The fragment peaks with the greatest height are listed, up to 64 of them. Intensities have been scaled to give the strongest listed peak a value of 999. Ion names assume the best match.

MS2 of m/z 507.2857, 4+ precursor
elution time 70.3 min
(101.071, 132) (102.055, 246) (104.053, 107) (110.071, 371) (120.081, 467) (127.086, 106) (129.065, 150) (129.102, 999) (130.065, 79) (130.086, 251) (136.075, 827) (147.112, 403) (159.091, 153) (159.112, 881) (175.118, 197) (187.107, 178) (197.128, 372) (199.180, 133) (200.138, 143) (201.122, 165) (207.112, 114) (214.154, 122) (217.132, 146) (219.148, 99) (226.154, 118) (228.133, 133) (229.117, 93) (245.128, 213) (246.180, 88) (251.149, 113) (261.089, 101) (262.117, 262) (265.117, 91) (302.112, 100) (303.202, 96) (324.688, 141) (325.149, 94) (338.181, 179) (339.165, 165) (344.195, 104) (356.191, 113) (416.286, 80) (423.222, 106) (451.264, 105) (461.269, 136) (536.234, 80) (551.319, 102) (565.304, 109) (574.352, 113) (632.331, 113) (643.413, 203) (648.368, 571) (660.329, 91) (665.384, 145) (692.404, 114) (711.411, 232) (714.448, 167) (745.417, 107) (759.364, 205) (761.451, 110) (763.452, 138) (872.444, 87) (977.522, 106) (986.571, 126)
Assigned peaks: y1 147.11, y4 461.27, y5 574.35, y6 711.41, y8 986.57, y11++ 665.38, b3 356.19, y1-H2O 129.10, y1-NH3 130.09, b3-H2O 338.18, b3-NH3 339.17, b4-H2O 451.26, b5-H2O 565.30, a1 101.07, a2 214.15, int(PFV) 344.20, immonium H 110.07, immonium F 120.08
Shortlist: {"QININNPFVFKHISNLK": 0.90}
PTMs: none
Elemental formula: C94H148N26O24
Share of listed intensity explained: 34%
Cleavages seen: 7 of 16
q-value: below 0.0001
Protein's organism: Homo sapiens
Measured neutral mass: 2025.114 Da

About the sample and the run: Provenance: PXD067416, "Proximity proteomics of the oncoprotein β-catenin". Material from Homo sapiens was analysed. Experimental condition: strain: HEK293T; material: cells, streptavidin pull-down of biotinylated proteins; treatment: biotin; dose: 500 µM biotin; time: 3 h biotin labelling; medium: DMEM with 10% fetal bovine serum. Protease for the digest: trypsin. Note that the data were acquired on LTQ Orbitrap Velos with HCD fragmentation.